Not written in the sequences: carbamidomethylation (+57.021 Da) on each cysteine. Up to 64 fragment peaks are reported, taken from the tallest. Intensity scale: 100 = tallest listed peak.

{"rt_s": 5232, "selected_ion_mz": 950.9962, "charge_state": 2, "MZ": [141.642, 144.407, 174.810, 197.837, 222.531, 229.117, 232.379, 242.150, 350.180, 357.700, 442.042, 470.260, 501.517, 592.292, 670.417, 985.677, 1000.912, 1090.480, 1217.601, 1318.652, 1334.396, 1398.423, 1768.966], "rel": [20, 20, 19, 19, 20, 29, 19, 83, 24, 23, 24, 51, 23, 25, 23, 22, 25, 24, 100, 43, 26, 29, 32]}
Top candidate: IQVEITPTQGEISVGDSK
Match probability: 90%
Mods: none | Mass error: -0.6 ppm | Matched intensity: 46% | Cleavages seen: 5 of 17 | Protein match: Neural cell adhesion molecule 1a (NCAM1, A0A671VUH6) | Residues: 44-61 | Stretches of unproven order: I1-Q2, V3-E4, P7-I12, S13-K18
What each peak is:
internal-VE 229.12
b2+ 242.15
b4+ 470.26
y6+ 592.29
y12+ 1217.60
y13+ 1318.65

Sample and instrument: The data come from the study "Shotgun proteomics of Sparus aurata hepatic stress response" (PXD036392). organism=Sparus aurata. Enzyme used for proteolysis: trypsin. The mass spectrometer used for acquisition was Q Exactive.